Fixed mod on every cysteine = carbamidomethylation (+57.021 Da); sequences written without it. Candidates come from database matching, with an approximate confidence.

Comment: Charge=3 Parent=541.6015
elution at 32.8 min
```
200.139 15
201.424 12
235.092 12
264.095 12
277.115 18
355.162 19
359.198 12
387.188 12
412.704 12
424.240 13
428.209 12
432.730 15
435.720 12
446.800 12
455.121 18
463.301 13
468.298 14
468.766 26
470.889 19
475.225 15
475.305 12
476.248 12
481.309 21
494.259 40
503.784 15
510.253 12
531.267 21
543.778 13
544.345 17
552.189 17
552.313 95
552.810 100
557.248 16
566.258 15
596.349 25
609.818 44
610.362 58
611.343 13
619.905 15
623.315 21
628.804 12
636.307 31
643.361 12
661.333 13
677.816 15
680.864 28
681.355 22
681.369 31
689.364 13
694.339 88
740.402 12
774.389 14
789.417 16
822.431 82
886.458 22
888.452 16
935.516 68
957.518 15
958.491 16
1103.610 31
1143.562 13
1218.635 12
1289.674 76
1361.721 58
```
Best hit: MMAADPALKAEFEAK (firm, 99%)
Formula: C71H115N17O22S2; Mass error: -1.1 ppm; Intensity explained: 50%; Bonds covered: 10 of 14; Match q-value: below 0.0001; From protein: Peptidase, M14 family (CCNA_00313, A0A0H3C5L8); Species: Caulobacter vibrioides; Residues the ladder does not order: F12-K15
Explained peaks: 200.14 (y2-18) | 235.09 (a2) | 355.16 (internal-AADP) | 476.25 (y4-18) | 494.26 (y4) | 503.78 (y9(2+)) | 552.31 (y10(2+)) | 552.81 (y10(2+) iso1) | 609.82 (y11(2+)) | 623.32 (y5) | 680.86 (y13(2+)) | 681.37 (y13(2+) iso1) | 694.34 (y6) | 822.43 (y7) | 935.52 (y8) | 1103.61 (y10) | 1218.64 (y11) | 1289.67 (y12)

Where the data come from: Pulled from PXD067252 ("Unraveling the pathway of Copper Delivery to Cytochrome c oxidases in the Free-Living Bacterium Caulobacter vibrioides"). In terms of species, the sample is from Caulobacter vibrioides NA1000. The sample: strain: NA1000; material: whole cells. Proteolysis: trypsin. Recorded on timsTOF Pro.